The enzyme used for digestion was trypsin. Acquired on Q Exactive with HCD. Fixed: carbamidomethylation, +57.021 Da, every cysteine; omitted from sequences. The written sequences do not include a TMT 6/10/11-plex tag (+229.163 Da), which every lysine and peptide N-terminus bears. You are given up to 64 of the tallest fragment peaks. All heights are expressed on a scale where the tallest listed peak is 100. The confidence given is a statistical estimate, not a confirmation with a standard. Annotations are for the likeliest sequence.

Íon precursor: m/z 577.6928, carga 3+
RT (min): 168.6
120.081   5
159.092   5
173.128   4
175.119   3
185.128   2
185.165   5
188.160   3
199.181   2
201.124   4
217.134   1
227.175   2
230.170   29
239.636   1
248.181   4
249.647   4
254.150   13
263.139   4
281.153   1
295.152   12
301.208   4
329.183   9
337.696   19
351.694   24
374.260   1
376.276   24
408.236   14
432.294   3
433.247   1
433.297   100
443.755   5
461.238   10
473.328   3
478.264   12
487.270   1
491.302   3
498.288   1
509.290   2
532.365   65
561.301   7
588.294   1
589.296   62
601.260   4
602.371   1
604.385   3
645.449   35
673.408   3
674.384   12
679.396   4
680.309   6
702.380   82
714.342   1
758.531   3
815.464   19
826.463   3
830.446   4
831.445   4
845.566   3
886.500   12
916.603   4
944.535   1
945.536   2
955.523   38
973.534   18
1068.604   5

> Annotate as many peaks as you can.
y1 at 376.276 | y2 at 433.297 | y3 at 532.365 | y4 at 645.449 | y5 at 758.531 | y6 at 845.566 | y7 at 916.603 | b1 at 301.208 | b2 at 461.238 | b3 at 589.296 | b4 at 702.380 | b5 at 815.464 | b6 at 886.500 | b7 at 973.534 | b7-18 at 955.523 | b8-18 at 1068.604 | a2 at 433.247 | a3 at 561.301 | a4 at 674.384 | a7 at 945.536 | int(SI-28) at 173.128 | int(IA) at 185.128 | int(II-28) at 199.181 | int(SI) at 201.124 | int(II) at 227.175 | intact tag at 230.170

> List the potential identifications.
- ACQIIASILVGK, confident, 99%

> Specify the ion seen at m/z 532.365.
m/z: 532.365 | Ion: y3 | Description: the last 3 residues (VGK), charge 1+

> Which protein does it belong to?
DNA-directed RNA polymerase III subunit RPC1 (POLR3A, O14802), residues 564 to 575.

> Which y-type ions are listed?
y1, y2, y3, y4, y5, y6 and y7.

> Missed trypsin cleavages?
Missed sites: 0.